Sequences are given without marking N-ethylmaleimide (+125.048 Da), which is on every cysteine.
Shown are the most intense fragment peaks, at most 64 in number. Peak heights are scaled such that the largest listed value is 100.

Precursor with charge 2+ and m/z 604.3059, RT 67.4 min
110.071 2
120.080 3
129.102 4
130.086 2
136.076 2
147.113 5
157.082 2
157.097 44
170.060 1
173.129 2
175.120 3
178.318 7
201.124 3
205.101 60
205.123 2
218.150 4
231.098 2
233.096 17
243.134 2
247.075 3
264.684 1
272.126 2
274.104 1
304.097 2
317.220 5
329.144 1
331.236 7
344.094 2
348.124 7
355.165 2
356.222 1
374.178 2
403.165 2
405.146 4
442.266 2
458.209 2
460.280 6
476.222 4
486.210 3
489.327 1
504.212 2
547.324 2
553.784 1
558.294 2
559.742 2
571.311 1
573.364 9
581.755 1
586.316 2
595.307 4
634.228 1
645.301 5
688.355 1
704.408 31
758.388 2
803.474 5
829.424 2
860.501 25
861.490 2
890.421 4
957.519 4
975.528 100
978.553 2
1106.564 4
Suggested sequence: TMDGVMLELAK (0.50) / TMDGVMIELAK (0.50)
The I/L forms fit the peaks equally well.
Neutral mass: 1206.597 Da
Peaks accounted for, taking the likeliest candidate: 147.113 y1, 218.150 y2, 331.236 y3, 460.280 y4, 573.364 y5, 704.408 y6, 803.474 y7, 860.501 y8, 975.528 y9, 1106.564 y10, 553.784 y10 2+, 233.096 b2, 348.124 b3, 405.146 b4, 504.212 b5, 129.102 y1-H2O, 130.086 y1-NH3, 201.124 y2-NH3, 442.266 y4-H2O, 957.519 y9-H2O, 486.210 b5-H2O, 205.101 a2, 476.222 a5, 595.307 p-H2O 2+, 157.097 internal-GV, 243.134 internal-LE, 247.075 internal-MD, 272.126 internal-DGV, 304.097 internal-MDG, 356.222 internal-LEL, 374.178 internal-MLE, 403.165 internal-MDGV

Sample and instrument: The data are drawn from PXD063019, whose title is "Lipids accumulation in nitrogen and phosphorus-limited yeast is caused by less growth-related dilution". The study's record names Yarrowia lipolytica and Rhodotorula toruloides. Experimental condition: strain: IFO0880; material: cells; method: label-free data-dependent acquisition, Orbitrap Fusion Lumos. Digestion: trypsin. Fragmentation mode: HCD.